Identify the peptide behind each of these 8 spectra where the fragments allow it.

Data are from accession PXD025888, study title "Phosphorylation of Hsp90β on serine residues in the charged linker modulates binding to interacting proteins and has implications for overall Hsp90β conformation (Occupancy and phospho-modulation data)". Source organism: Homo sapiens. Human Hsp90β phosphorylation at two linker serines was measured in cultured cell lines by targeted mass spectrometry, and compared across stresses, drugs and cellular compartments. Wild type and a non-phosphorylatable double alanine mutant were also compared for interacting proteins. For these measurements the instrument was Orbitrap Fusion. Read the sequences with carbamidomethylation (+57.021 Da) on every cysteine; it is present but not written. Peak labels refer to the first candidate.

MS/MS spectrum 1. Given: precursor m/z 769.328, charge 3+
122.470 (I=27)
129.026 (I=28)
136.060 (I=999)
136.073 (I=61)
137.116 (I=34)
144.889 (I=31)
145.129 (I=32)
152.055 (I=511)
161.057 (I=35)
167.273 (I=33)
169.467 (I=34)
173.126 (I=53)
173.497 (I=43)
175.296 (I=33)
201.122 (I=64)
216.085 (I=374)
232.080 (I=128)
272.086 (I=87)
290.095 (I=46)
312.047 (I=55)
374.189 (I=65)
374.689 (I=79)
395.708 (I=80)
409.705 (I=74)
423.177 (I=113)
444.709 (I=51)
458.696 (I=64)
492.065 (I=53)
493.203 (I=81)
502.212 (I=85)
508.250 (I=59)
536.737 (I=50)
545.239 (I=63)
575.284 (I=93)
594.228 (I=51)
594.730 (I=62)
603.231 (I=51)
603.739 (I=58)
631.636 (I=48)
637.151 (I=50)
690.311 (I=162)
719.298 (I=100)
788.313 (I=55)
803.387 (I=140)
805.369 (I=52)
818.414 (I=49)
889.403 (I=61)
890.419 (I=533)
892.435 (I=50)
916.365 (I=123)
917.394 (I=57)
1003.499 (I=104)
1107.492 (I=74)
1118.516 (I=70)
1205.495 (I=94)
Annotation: 575.284 -> y4 | 690.311 -> y5 | 803.387 -> y6 | 890.419 -> y7 | 1003.499 -> y8 | 1118.516 -> y9 | 719.298 -> b6 | 137.116 -> y1-H2O | 508.250 -> b5-H3PO4 | 788.313 -> b7-H3PO4 | 423.177 -> b8-H3PO4^2 | 916.365 -> b9-H3PO4 | 458.696 -> b9-H3PO4^2 | 502.212 -> b10-H3PO4^2 | 603.231 -> b12-H3PO4^2 | 272.086 -> internal SSD-H2O | 290.095 -> internal SSD | 136.073 -> immonium Y | 603.739 -> b12-H3PO4^2 13C
Hits:
1. R[Label:13C(6)15N(4)]TGS[Phospho]NIS[Phospho]GASSDISLDEQYK[Label:13C(6)15N(2)] (confidence 80%)
2. R[Label:13C(6)15N(4)]T[Phospho]GSNIS[Phospho]GASSDISLDEQYK[Label:13C(6)15N(2)] (confidence 20%)

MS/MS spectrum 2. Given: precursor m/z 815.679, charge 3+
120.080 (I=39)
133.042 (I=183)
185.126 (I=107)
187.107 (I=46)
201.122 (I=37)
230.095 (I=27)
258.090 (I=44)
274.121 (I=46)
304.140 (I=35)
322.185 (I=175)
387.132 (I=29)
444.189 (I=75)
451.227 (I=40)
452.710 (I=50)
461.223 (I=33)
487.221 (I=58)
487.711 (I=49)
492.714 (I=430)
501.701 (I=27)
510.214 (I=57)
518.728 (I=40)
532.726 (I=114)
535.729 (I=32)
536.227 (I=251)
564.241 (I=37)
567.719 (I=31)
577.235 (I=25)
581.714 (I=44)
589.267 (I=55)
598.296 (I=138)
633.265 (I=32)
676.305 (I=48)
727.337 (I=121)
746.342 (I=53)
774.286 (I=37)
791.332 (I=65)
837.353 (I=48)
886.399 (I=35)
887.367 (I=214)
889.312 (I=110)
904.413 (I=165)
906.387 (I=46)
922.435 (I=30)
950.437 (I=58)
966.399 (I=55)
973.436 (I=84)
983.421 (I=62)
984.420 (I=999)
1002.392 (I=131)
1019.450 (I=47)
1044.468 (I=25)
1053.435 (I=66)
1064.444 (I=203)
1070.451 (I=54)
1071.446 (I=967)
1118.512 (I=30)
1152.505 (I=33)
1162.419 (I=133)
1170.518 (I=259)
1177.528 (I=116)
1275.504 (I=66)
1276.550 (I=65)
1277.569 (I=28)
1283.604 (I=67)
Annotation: 185.126 -> y1 | 322.185 -> y2 | 451.227 -> y3 | 598.296 -> y4 | 727.337 -> y5 | 887.367 -> y6 | 444.189 -> y6^2 | 984.420 -> y7 | 492.714 -> y7^2 | 1071.446 -> y8 | 536.227 -> y8^2 | 1170.518 -> y9 | 1283.604 -> y10 | 774.286 -> b7 | 889.312 -> b8 | 1002.392 -> b9 | 501.701 -> b9^2 | 1162.419 -> b10 | 581.714 -> b10^2 | 1275.504 -> b11 | 1053.435 -> y8-H2O | 1152.505 -> y9-H2O | 577.235 -> b6-H3PO4 | 676.305 -> b7-H3PO4 | 791.332 -> b8-H3PO4 | 904.413 -> b9-H3PO4 | 452.710 -> b9-H3PO4^2 | 1064.444 -> b10-H3PO4 | 532.726 -> b10-H3PO4^2 | 1177.528 -> b11-H3PO4 | 589.267 -> b11-H3PO4^2 | 187.107 -> internal VS | 230.095 -> internal PC-CO | 258.090 -> internal PC | 274.121 -> internal LC | 387.132 -> internal PCE | 564.241 -> internal PHDVD | 120.080 -> immonium F | 133.042 -> immonium C(cam)
Hits:
1. SAS[Phospho]PHDVDLCLVSPCEFEHR[Label:13C(6)15N(4)] (confidence 90%)
2. S[Phospho]ASPHDVDLCLVSPCEFEHR[Label:13C(6)15N(4)] (confidence 5%)
Calculated mass: 2444.0166 Da; Share of listed intensity explained: 84%

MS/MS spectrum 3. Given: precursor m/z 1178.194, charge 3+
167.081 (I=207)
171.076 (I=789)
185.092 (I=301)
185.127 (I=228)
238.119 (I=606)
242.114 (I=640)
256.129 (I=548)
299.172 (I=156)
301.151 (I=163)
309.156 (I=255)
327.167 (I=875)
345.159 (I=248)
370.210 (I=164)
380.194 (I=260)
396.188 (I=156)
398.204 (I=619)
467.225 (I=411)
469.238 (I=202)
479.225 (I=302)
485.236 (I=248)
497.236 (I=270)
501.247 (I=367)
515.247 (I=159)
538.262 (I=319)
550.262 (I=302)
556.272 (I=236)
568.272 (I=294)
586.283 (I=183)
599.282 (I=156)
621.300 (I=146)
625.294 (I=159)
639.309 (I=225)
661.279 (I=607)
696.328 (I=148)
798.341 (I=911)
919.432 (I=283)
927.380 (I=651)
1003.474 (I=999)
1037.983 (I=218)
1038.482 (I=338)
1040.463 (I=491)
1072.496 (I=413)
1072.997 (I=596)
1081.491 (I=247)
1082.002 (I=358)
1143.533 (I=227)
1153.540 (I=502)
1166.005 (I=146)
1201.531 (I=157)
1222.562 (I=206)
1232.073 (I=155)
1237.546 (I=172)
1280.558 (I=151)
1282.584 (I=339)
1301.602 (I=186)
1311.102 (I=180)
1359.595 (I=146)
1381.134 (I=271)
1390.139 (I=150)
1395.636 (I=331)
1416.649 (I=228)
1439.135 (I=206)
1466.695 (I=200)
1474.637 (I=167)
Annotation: 185.127 -> y1 | 345.159 -> y2 | 501.247 -> y4 | 661.279 -> y5 | 798.341 -> y6 | 927.380 -> y7 | 1040.463 -> y8 | 1153.540 -> y9 | 1282.584 -> y10 | 1466.695 -> y12 | 919.432 -> y17^2 | 1003.474 -> y19^2 | 1166.005 -> y22^2 | 1201.531 -> y23^2 | 1280.558 -> y25^2 | 1359.595 -> y27^2 | 515.247 -> b6 | 586.283 -> b7 | 1037.983 -> y20-H3PO4^2 | 1081.491 -> y21-H3PO4^2 | 171.076 -> b2-H2O | 242.114 -> b3-H2O | 497.236 -> b6-H2O | 568.272 -> b7-H2O | 639.309 -> b8-H2O | 167.081 -> internal PS-H2O | 185.092 -> internal PS | 238.119 -> internal APS-H2O | 256.129 -> internal APS | 301.151 -> internal SAAA | 327.167 -> internal APSA | 380.194 -> internal LEH | 398.204 -> internal PSAAA | 485.236 -> internal PSAAAS | 1038.482 -> y20-H3PO4^2 13C | 1082.002 -> y21-H3PO4^2 13C
Hits:
1. STAPSAAASASASAAASS[Phospho]PAGGGAEALELLEHCGVCR[Label:13C(6)15N(4)] (confidence 95%)
2. STAPSAAASASASAAAS[Phospho]SPAGGGAEALELLEHCGVCR[Label:13C(6)15N(4)] (confidence 5%)
Calculated mass: 3531.5635 Da; Share of listed intensity explained: 68%

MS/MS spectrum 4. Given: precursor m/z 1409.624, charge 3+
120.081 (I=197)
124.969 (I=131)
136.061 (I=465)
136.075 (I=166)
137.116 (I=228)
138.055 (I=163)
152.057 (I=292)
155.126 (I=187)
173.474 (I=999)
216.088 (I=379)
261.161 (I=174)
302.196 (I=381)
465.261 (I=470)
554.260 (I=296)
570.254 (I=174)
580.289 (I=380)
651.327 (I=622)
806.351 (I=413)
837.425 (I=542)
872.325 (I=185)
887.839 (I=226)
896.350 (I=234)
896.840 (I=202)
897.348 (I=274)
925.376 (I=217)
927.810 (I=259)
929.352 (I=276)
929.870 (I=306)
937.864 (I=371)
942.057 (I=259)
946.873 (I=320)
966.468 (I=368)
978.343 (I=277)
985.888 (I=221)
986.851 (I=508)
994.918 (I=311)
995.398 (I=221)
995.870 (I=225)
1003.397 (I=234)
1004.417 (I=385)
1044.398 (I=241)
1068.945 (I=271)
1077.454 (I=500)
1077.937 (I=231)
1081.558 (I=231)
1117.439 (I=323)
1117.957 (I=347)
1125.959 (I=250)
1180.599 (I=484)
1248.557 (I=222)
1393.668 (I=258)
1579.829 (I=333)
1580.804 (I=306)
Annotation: no ion series assigned
Hits: no confident match

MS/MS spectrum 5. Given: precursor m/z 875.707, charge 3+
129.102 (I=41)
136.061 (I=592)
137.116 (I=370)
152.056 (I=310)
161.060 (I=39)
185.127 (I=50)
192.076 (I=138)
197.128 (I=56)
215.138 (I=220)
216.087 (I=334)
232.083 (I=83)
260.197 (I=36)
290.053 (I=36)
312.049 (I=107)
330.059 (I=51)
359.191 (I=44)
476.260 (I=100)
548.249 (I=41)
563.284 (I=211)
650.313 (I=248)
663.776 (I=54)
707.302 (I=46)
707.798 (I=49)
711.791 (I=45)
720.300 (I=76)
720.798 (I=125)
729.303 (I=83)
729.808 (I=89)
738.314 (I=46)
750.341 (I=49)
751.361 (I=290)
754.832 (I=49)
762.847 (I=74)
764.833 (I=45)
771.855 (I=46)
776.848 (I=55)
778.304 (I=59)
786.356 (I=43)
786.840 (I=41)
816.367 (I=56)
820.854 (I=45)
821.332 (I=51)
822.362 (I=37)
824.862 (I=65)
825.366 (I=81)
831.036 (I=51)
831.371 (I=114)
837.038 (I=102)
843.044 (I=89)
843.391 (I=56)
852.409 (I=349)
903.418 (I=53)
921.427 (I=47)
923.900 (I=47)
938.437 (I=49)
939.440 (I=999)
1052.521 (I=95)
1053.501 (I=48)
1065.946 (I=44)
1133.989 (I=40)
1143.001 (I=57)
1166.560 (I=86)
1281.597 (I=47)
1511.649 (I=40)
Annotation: 185.127 -> y1 | 359.191 -> y3 | 563.284 -> y5 | 650.313 -> y6 | 751.361 -> y7 | 852.409 -> y8 | 939.440 -> y9 | 1052.521 -> y10 | 1166.560 -> y11 | 1281.597 -> y12 | 1511.649 -> y14 | 824.862 -> y15^2 | 921.427 -> y9-H2O | 1143.001 -> y21-H3PO4^2 | 476.260 -> b4-H2O | 738.314 -> b13-H3PO4^2 | 215.138 -> a2 | 843.044 -> prec-H3PO4^3 | 825.366 -> y15^2 13C | 843.391 -> prec-H3PO4^3 13C
Hits:
1. EIK[Label:13C(6)15N(2)]DS[Phospho]TSQHDDDNISTTSGFSSR[Label:13C(6)15N(4)] (confidence 50%)
2. EIK[Label:13C(6)15N(2)]DSTS[Phospho]QHDDDNISTTSGFSSR[Label:13C(6)15N(4)] (confidence 35%)
3. EIK[Label:13C(6)15N(2)]DST[Phospho]SQHDDDNISTTSGFSSR[Label:13C(6)15N(4)] (confidence 15%)

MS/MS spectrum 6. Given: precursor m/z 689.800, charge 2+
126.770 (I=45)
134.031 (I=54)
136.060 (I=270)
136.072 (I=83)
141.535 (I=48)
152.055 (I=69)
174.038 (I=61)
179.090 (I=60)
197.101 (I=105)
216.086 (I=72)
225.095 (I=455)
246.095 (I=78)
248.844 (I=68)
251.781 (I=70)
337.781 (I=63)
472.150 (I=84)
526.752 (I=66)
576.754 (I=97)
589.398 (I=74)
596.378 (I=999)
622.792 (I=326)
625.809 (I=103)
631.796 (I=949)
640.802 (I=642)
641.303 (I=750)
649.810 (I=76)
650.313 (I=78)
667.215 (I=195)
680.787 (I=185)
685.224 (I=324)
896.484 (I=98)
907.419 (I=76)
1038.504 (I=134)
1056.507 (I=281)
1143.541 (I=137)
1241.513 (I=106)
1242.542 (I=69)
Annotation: no ion series assigned
Hits: unidentified

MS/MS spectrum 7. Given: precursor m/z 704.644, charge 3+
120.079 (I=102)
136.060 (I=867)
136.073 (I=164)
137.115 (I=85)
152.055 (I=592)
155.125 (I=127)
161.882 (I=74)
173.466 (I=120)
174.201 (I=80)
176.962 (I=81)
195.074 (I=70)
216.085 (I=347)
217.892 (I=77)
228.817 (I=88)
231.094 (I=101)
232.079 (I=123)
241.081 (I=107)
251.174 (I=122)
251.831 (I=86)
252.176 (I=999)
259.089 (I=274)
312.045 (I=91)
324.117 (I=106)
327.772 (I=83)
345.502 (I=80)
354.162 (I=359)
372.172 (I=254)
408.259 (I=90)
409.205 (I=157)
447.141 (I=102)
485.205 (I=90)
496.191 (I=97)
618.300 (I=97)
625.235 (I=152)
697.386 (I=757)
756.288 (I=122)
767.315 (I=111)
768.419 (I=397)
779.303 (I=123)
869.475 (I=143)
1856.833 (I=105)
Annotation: no ion series assigned
Hits: no confident match

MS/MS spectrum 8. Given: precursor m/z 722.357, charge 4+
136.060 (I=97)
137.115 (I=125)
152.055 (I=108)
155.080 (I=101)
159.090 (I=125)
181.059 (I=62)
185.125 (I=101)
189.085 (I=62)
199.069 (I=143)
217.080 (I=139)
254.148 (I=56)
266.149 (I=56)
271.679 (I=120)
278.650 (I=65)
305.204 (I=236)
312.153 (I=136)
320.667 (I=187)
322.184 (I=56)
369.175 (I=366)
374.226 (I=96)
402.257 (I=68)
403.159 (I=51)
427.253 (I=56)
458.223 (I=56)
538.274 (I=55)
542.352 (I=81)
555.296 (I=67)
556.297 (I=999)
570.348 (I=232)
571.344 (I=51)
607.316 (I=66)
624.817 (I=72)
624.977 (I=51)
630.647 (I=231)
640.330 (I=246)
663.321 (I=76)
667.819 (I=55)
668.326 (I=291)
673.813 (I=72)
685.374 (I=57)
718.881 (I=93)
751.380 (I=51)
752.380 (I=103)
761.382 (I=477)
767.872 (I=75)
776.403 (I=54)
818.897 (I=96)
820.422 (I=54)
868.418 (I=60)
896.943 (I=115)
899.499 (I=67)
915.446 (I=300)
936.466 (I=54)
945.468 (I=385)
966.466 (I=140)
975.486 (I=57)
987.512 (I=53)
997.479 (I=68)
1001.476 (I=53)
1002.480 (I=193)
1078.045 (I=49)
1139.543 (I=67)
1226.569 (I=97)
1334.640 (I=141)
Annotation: 185.125 -> y1 | 322.184 -> y2 | 556.297 -> y4 | 278.650 -> y4^2 | 915.446 -> y7 | 458.223 -> y7^2 | 1002.480 -> y8 | 1139.543 -> y9 | 1226.569 -> y10 | 663.321 -> y11^2 | 761.382 -> y13^2 | 818.897 -> y14^2 | 868.418 -> y15^2 | 896.943 -> y16^2 | 945.468 -> y17^2 | 630.647 -> y17^3 | 217.080 -> b2 | 997.479 -> b9 | 752.380 -> y13-H2O^2 | 936.466 -> y17-H2O^2 | 1078.045 -> y20-H3PO4^2 | 199.069 -> b2-H2O | 312.153 -> b3-H2O | 899.499 -> b9-H3PO4 | 189.085 -> a2 | 155.080 -> internal PG | 254.148 -> internal VPG | 305.204 -> internal PAK[Label:13C(6)15N(2)] | 369.175 -> internal PGVD | 607.316 -> internal PVVSHS | 668.326 -> internal PAK[Label:13C(6)15N(2)]S[Phospho]PV
Hits:
1. ESIPAK[Label:13C(6)15N(2)]S[Phospho]PVPGVDPVVSHSPFDPHHR[Label:13C(6)15N(4)] (confidence 98%)
Calculated mass: 2885.3981 Da; Share of listed intensity explained: 64%